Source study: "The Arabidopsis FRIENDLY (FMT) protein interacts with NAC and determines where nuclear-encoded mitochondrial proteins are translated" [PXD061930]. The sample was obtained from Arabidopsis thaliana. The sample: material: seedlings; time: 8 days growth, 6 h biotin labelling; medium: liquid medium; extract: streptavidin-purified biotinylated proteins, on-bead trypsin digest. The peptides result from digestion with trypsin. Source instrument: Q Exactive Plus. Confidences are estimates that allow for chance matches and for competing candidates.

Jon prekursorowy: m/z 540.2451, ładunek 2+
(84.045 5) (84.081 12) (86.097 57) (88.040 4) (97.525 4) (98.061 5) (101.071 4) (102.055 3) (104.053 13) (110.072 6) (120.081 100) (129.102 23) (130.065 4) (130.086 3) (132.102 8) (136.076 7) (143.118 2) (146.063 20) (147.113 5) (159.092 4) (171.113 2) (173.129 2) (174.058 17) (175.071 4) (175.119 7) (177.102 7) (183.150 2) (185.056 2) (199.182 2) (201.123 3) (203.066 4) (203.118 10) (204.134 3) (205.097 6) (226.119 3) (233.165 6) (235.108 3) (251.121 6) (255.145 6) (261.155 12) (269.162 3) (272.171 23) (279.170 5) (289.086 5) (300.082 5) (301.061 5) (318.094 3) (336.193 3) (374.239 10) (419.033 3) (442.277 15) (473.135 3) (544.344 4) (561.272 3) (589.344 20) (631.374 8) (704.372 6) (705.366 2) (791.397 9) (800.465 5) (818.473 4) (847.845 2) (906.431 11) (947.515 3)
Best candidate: [Acetyl]-MDSDFGIPR
Posterior probability: 0.99
PTMs: acetylation on the N-terminus
Matched intensity: 63%
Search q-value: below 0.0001
Stretches of unproven order: G6-I7
Assigned peaks:
- 86.097: imm. L/I
- 88.040: imm. D
- 104.053: imm. M
- 120.081: imm. F
- 143.118: int GI-CO
- 146.063: a1
- 171.113: int GI
- 174.058: b1
- 175.071: int DS-CO
- 175.119: y1
- 177.102: int FG-CO
- 185.056: int DS-H2O
- 203.066: int DS
- 205.097: int FG
- 255.145: y2-NH3
- 272.171: y2
- 289.086: b2
- 300.082: int DSD-H2O
- 318.094: int DSD
- 442.277: y4
- 473.135: b4-H2O
- 589.344: y5
- 704.372: y6
- 791.397: y7
- 906.431: y8